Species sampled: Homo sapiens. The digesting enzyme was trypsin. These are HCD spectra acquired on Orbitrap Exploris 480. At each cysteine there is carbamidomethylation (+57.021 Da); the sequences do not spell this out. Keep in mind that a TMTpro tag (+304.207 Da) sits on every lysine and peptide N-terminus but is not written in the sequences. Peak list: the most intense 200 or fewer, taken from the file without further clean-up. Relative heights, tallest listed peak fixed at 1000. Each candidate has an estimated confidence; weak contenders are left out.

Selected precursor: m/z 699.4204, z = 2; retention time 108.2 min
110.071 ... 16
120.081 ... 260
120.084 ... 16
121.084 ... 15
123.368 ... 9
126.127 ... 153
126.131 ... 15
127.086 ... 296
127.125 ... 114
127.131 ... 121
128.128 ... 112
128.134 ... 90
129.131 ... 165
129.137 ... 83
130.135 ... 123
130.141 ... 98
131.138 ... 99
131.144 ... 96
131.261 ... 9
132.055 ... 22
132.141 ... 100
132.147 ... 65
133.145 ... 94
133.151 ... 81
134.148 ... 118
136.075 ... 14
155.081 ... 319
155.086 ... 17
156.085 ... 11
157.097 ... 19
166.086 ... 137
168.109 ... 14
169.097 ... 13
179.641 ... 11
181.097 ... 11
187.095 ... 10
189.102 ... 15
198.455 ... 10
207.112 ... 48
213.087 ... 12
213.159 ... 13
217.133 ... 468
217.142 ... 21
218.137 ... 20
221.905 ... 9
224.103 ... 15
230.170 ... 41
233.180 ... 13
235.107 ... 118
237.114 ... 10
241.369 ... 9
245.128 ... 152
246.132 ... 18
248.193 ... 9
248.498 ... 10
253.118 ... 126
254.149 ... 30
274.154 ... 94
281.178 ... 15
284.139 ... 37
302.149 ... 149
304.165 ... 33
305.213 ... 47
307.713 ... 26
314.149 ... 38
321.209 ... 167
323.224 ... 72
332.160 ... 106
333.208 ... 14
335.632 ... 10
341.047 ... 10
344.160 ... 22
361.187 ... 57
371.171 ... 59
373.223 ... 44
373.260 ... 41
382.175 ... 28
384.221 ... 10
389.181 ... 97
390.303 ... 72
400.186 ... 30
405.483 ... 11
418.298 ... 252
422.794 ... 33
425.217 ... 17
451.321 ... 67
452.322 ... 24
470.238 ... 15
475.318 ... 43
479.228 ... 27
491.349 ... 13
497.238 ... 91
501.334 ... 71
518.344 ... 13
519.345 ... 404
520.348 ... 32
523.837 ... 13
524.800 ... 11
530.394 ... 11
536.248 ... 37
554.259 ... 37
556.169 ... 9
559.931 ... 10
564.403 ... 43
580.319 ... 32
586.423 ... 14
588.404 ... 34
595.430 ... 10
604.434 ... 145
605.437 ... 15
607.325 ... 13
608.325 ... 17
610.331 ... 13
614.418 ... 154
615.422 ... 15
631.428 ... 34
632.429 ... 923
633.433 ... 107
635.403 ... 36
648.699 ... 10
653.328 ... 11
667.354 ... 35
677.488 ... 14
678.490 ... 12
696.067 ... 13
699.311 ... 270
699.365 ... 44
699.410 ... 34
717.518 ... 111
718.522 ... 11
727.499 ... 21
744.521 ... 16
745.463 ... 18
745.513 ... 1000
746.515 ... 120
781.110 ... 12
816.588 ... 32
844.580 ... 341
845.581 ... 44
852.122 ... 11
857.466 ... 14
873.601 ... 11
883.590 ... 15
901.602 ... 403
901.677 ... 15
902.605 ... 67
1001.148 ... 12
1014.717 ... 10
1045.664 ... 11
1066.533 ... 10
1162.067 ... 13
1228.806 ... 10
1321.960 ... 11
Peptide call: LTIIVGPFSF
P(correct): 99%
PTMs: only the fixed ones; Chemical formula: C63[13C]7H109N11[15N]2O16; Precursor error: -2.0 ppm; Intensity explained: 80%; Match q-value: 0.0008; Protein's organism: Homo sapiens; Observed mass: 1396.826 Da; Order taken from the database: none
Annotation:
120.081 → imm(F)
121.084 → imm(F) isotope
126.127 → tag reporter
126.131 → tag reporter
127.086 → internal GP-CO
127.125 → tag reporter
127.131 → tag reporter
128.128 → tag reporter
128.134 → tag reporter
129.131 → tag reporter
129.137 → tag reporter
130.135 → tag reporter
130.141 → tag reporter
131.138 → tag reporter
131.144 → tag reporter
132.141 → tag reporter
132.147 → tag reporter
133.145 → tag reporter
133.151 → tag reporter
134.148 → tag reporter
155.081 → internal GP
156.085 → internal GP isotope
157.097 → internal VG
166.086 → y1
213.159 → internal IV
217.133 → internal PF-CO
218.137 → internal PF-CO isotope
235.107 → y2-H2O
245.128 → internal PF
246.132 → internal PF isotope
253.118 → y2
254.149 → internal VGP
302.149 → internal GPF
305.213 → whole tag
314.149 → internal PFS-H2O
332.160 → internal PFS
382.175 → y3-H2O
389.181 → internal GPFS
390.303 → a1
400.186 → y3
418.298 → b1
479.228 → y4-H2O
491.349 → a2
497.238 → y4
501.334 → b2-H2O
519.345 → b2
520.348 → b2 isotope
536.248 → y5-H2O
554.259 → y5
604.434 → a3
605.437 → a3 isotope
614.418 → b3-H2O
615.422 → b3-H2O isotope
632.429 → b3
633.433 → b3 isotope
653.328 → y6
717.518 → a4
718.522 → a4 isotope
727.499 → b4-H2O
745.513 → b4
746.515 → b4 isotope
816.588 → a5
844.580 → b5
845.581 → b5 isotope
873.601 → a6
883.590 → b6-H2O
901.602 → b6
902.605 → b6 isotope